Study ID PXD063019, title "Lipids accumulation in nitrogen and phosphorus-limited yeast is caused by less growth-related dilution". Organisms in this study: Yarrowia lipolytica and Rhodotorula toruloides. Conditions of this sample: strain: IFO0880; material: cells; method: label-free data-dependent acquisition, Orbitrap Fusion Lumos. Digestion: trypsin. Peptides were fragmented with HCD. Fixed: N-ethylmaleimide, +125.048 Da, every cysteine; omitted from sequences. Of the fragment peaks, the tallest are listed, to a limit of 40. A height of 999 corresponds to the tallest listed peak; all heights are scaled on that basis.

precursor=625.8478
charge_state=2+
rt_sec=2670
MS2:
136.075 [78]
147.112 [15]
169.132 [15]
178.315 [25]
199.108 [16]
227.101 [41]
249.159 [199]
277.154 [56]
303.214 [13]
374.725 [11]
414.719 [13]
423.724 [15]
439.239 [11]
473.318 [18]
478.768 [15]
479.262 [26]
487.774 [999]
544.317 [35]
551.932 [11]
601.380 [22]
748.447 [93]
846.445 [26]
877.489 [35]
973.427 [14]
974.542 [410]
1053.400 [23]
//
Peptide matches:
1) YLPEFQAVRK: 99%
Elemental formula: C59H91N15O15
Share of listed intensity explained: 93%
Bond coverage: 8 of 9
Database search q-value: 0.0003
Explained peaks: 136.075 [imm Y] | 147.112 [y1] | 199.108 [internal PE-CO] | 227.101 [internal PE] | 249.159 [a2] | 277.154 [b2] | 303.214 [y2] | 374.725 [y6++] | 473.318 [y4] | 478.768 [y8-H2O++] | 479.262 [y8-NH3++] | 487.774 [y8++] | 544.317 [y9++] | 601.380 [y5] | 748.447 [y6] | 877.489 [y7] | 974.542 [y8]